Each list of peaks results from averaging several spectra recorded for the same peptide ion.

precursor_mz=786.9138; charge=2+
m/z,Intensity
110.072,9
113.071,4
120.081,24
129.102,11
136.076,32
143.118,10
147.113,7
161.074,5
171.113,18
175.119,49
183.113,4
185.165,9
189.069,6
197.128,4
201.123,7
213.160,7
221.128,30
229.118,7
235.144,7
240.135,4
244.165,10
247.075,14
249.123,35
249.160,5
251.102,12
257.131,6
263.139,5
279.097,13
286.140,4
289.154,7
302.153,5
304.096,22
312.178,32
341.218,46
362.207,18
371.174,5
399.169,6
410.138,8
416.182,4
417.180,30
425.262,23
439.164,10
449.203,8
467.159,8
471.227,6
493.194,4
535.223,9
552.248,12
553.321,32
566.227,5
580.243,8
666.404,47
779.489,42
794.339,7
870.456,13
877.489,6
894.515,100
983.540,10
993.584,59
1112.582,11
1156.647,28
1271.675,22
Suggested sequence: LGMDYVDILQIHR
Confidence: 0.99
Formula: C70H113N19O20S; Cleavages seen: 11 of 12; Protein match: 1-deoxyxylulose-5-phosphate synthase YajO (yajO, P77735); Organism: Escherichia coli
Ions assigned: imm. H at 110.072, imm. Y at 136.076, a2 at 143.118, internal-GM-CO at 161.074, b2 at 171.113, y1 at 175.119, internal-GM at 189.069, internal-DI-CO at 201.123, internal-DI at 229.118, internal-YV-CO at 235.144, internal-MD at 247.075, internal-DY-CO at 251.102, internal-YV at 263.139, internal-DY at 279.097, b3 at 302.153, internal-GMD at 304.096, y2 at 312.178, b4-H2O at 399.169, internal-MDY at 410.138, b4 at 417.180, y3 at 425.262, internal-GMDY at 467.159, internal-DYVD at 493.194, a5 at 552.248, y4 at 553.321, b5 at 580.243, y5 at 666.404, y6 at 779.489, b7 at 794.339, y7-NH3 at 877.489, y7 at 894.515, y8 at 993.584, y9 at 1156.647, y10 at 1271.675

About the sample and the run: organism=Escherichia coli. The fragmentation method was HCD.